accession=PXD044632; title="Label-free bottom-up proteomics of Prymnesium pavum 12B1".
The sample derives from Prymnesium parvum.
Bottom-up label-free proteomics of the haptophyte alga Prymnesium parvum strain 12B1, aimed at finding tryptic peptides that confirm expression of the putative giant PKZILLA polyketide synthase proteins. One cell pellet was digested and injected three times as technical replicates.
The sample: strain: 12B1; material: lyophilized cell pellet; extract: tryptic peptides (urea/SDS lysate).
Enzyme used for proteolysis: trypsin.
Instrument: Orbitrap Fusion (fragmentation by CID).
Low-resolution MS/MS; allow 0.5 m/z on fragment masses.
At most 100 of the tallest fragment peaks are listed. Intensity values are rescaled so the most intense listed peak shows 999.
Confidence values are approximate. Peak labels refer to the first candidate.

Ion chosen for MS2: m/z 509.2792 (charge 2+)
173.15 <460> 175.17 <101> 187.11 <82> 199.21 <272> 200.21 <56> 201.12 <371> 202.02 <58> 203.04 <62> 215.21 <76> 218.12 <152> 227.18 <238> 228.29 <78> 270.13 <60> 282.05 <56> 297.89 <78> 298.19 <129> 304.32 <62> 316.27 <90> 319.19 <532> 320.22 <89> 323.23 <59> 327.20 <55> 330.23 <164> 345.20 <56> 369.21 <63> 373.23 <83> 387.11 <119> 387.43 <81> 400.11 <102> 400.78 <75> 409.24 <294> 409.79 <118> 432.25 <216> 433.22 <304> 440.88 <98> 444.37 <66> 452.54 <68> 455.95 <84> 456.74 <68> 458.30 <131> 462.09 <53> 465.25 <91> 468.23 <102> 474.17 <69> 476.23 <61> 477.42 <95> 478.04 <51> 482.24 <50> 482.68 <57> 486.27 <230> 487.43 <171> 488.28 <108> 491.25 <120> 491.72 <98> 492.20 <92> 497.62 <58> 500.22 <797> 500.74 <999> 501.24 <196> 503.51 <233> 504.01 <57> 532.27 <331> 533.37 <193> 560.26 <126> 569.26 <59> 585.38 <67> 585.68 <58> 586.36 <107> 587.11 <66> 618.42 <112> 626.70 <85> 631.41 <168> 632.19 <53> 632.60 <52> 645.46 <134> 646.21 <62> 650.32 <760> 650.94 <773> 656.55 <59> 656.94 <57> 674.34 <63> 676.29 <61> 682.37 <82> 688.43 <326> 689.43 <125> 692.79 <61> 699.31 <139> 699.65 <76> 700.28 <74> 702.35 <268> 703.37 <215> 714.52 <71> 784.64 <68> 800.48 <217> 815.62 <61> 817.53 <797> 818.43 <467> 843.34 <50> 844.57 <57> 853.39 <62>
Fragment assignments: 218.12 = y2 +AK | 319.19 = y3 +T | 432.25 = y4 +L | 560.26 = y5 +Q | 688.43 = y6 +Q | 817.53 = y7 +E | 409.24 = y7(2+) | 201.12 = b2 +SL | 330.23 = b3 +E | 458.30 = b4 +Q | 586.36 = b5 +Q | 699.31 = b6 +L | 800.48 = b7 +T | 569.26 = b5-NH3 | 682.37 = b6-NH3 | 853.39 = b8-H2O | 173.15 = a2 | 500.74 = prec-H2O(2+) | 689.43 = y6 isotope | 818.43 = y7 isotope
Proposed peptides:
- SLEQQLTAK, firm
Molecular formula: C43H76N12O16 | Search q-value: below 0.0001 | Species: Prymnesium parvum | Precursor neutral mass: 1016.544 Da | Residues the ladder does not order: S1-L2, A8-K9